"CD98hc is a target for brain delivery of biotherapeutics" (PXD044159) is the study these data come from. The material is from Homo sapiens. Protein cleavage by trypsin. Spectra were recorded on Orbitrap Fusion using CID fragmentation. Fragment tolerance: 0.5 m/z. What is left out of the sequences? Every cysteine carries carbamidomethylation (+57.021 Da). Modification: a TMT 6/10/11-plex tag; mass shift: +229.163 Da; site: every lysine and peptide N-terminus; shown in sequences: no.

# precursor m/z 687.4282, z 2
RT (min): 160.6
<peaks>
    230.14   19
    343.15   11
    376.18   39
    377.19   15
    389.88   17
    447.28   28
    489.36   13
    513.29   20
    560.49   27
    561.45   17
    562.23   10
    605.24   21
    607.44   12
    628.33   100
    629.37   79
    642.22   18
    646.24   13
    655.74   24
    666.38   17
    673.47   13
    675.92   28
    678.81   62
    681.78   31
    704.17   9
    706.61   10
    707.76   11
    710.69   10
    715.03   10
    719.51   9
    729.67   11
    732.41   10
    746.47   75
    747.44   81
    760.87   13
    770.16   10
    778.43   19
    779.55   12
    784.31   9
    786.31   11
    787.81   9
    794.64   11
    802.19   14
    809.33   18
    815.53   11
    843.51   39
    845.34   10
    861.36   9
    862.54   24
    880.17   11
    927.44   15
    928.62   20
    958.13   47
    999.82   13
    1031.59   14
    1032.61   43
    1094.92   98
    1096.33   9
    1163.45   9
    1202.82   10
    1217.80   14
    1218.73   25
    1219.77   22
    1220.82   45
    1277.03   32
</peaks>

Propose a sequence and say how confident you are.
IGLDWLAK, probability 0.99

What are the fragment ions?
376.18 y1
447.28 y2
560.49 y3
746.47 y4
861.36 y5
1031.59 y7
343.15 b1
513.29 b3
628.33 b4
927.44 b6
678.81 precursor-H2O++

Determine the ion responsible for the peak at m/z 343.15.
The peak at m/z 343.15 comes from b1, that is, the first residue (I), charge 1+.

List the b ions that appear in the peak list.
b1, b3, b4 and b6.

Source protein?
E1A-binding protein p400 (EP400, Q96L91), residues 1097 to 1104.